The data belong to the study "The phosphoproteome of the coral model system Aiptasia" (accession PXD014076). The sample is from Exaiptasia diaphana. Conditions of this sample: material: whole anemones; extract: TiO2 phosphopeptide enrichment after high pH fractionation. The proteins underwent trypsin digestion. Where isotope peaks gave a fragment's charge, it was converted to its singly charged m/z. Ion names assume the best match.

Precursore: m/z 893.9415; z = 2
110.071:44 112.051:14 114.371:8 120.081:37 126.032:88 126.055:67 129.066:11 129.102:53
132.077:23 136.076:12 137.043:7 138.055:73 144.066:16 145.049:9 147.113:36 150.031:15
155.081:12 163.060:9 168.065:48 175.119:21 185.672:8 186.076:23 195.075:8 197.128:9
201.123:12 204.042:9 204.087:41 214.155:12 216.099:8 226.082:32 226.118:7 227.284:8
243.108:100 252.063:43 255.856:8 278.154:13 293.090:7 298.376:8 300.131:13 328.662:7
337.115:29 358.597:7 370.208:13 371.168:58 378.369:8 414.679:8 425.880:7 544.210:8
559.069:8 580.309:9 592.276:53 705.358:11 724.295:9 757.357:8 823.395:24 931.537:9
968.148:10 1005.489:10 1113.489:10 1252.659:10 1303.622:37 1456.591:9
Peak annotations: 147.113 -> y1 | 278.154 -> y2 | 592.276 -> y5 | 705.358 -> y6 | 1303.622 -> y12 | 243.108 -> b2 | 371.168 -> b3 | 129.102 -> y1-H2O | 226.082 -> b2-NH3 | 300.131 -> int(NNA) | 370.208 -> int(QQI)
ID: NQQIDALNNAIANEMK (90%)
PTMs: none; Elemental formula: C73H123N23O27S; Theoretical neutral mass: 1785.8679 Da; Mass error: +0.3 ppm; Bond coverage: 7 of 15; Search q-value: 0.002; Source protein: ATP synthase subunit b (A0A913XGQ0); Position in protein: 128-143; Precursor neutral mass: 1785.868 Da